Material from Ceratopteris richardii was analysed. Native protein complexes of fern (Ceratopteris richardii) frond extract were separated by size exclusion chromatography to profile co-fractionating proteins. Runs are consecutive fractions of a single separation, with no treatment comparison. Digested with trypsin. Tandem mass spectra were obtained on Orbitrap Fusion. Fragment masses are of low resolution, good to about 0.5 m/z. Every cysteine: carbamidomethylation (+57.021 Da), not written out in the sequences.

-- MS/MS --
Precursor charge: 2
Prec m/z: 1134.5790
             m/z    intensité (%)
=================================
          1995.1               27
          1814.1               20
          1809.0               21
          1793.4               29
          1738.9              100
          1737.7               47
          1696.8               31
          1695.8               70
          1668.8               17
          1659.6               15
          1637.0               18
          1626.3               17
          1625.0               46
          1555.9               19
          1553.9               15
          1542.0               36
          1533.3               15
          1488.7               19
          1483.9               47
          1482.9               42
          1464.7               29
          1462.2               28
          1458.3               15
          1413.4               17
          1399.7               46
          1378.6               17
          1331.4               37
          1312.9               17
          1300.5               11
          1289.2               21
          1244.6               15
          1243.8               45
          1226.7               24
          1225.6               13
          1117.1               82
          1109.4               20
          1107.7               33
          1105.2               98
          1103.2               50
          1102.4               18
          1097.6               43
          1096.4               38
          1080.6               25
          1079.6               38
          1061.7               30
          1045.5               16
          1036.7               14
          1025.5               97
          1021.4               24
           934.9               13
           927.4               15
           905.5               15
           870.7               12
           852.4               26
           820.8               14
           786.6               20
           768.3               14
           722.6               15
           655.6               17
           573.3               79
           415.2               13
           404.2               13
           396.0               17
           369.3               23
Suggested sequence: FAVAAAPVAASSEAPAAAAAPAEEK (high, 99%)
Calculated mass: 2267.1434 Da
Explained intensity: 40%
Bond coverage: 12 of 24
From protein: 60S acidic ribosomal protein P0 (KP509_18G048600, A0A8T2ST71)
Measured neutral mass: 2267.143 Da
Residues the ladder does not order: F1-A5, P7-V8, P15-A17, P21-K25
Peaks accounted for: 573.3 [y5]; 768.3 [y8-H2O]; 786.6 [y8]; 1025.5 [y11]; 1096.4 [y12]; 1225.6 [y13]; 1243.8 [b14]; 1244.6 [b14 13C]; 1312.9 [y14]; 1399.7 [y15]; 1464.7 [b17-H2O]; 1482.9 [b17]; 1483.9 [b17 13C]; 1542.0 [y17]; 1553.9 [b18]; 1625.0 [b19]; 1695.8 [b20]; 1696.8 [b20 13C]; 1737.7 [y19]; 1809.0 [y20]